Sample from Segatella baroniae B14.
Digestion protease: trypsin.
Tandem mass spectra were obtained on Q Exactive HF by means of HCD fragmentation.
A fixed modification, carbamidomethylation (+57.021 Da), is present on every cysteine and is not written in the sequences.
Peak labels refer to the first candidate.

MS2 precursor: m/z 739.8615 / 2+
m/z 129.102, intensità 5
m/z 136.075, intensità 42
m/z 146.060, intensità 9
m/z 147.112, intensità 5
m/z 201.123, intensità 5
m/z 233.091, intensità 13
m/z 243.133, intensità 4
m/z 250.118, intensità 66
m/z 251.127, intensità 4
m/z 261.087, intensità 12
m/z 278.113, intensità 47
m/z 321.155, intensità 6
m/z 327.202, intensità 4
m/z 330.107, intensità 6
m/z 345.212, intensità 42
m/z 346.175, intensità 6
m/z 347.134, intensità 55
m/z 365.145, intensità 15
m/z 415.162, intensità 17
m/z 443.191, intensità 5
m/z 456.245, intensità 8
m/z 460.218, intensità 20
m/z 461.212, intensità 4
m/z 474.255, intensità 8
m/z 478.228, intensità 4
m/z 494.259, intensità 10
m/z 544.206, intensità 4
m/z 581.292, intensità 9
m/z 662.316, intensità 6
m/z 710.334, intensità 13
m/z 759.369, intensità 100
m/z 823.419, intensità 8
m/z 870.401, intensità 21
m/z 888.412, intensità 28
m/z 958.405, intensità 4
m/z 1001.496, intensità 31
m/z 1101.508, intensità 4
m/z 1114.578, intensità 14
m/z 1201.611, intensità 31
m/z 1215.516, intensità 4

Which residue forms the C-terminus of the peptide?
That is lysine (K).

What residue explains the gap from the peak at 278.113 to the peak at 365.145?
The residue matching the gap of 87.032 is serine (S), residue mass 87.032.

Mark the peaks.
759.37: y7, 250.12: a2, 347.13: b3-H2O, 278.11: b2, 136.08: Y immonium, 345.21: y3, 1201.61: y11, 1001.50: y9, 888.41: y8, 870.40: y8-H2O, 460.22: b4-H2O, 415.16: int. EPGM, 365.15: b3, 1114.58: y10, 261.09: b2-NH3, 456.25: y4-H2O, 474.26: y4, 662.32: y6, 201.12: int. SL, 147.11: y1, 129.10: y1-H2O, 327.20: y3-H2O, 478.23: b4, 243.13: int. IE

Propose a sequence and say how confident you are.
NYSLIEPGMEPTK
How sure: 99%

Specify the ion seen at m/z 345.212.
m/z 345.212 = y3; the last 3 residues (PTK), charge 1+.